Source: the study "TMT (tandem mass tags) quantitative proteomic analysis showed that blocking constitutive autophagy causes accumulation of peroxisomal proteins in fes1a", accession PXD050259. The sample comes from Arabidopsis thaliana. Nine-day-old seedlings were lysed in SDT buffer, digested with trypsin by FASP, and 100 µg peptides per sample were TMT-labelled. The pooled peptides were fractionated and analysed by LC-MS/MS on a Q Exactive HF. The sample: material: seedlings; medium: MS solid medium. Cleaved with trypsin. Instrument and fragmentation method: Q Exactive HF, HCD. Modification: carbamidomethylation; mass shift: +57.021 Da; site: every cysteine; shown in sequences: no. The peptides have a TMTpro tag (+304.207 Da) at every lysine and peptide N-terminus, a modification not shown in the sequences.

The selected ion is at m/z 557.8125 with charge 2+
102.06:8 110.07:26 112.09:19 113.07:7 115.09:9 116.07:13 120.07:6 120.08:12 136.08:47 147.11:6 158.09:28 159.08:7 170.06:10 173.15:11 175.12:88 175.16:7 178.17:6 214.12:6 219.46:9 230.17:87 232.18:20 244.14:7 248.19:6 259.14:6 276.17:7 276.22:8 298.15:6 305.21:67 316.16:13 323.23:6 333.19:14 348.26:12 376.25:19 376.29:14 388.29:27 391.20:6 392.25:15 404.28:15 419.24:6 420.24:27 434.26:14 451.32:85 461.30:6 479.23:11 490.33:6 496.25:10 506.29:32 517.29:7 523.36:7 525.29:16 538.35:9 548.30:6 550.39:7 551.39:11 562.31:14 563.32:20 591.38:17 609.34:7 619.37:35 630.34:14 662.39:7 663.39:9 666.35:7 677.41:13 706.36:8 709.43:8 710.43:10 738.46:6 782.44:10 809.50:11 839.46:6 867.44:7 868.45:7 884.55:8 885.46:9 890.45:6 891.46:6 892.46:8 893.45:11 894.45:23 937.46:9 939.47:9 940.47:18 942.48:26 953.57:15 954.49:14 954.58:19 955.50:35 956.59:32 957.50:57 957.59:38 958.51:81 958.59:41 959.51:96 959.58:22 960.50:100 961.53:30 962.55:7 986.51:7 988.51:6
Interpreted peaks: y1 +R at 175.12; y2 +T at 276.17; y3 +G at 333.19; y4 +Y at 496.25; y5 +L at 609.34; b1 +S at 392.25; b2 +N at 506.29; b3 +L at 619.37; b4 +Y at 782.44; b5 +G at 839.46; y1-17 at 158.09; y2-17 at 259.14; y3-17 at 316.16; y4-17 at 479.23; y6-17 at 706.36; a3 at 591.38; R-17 immonium at 112.09; Y immonium at 136.08; tag ion at 305.21
Matches:
1. SNLYGTR (99%)
Modified residues: only the fixed ones | Calculated monoisotopic mass: 1113.6103 Da | Precursor error: +0.1 ppm | Backbone bonds with an ion: 6 of 6 | Taxon: Arabidopsis thaliana | Order not shown by the fragments: none